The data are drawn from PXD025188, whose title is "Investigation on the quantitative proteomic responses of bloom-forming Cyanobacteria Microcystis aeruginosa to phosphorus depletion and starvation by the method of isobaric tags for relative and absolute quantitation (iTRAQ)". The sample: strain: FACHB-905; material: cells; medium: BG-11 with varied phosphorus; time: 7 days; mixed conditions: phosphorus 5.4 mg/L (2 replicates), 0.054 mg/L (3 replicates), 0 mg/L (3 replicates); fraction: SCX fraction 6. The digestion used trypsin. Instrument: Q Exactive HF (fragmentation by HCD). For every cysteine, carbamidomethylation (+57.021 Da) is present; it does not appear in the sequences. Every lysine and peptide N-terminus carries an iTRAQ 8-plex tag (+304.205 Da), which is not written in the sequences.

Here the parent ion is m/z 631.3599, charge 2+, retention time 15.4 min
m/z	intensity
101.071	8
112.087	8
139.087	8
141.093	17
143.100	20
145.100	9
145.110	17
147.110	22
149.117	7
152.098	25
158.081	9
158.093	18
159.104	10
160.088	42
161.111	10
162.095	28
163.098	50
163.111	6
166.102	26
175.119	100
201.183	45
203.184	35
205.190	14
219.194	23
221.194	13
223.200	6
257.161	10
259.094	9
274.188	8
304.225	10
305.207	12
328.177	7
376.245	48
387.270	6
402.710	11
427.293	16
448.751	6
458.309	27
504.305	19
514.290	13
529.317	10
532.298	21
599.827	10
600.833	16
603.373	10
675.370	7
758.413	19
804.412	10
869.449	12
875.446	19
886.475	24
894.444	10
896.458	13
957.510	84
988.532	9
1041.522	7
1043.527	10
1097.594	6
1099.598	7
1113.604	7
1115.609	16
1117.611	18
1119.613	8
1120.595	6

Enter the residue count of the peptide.
Peptide length = 9 residues.

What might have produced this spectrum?
AQGNEALVR
Estimated confidence: confident, 99%

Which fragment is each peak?
y1 (175.12) | b1 (376.25) | y4 (458.31) | y8 (886.48) | b6 (875.45) | y7 (758.41) | b2 (504.31) | y1-NH3 (158.09) | y8-NH3 (869.45) | b5 (804.41) | y2-NH3 (257.16) | b7 (988.53) | imm(R-NH3) (112.09) | y2 (274.19) | imm(Q) (101.07) | b4 (675.37) | y3 (387.27)

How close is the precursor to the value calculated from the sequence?
Expected m/z 631.3619; deviation -3.2 ppm.

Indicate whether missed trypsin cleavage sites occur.
No site was missed.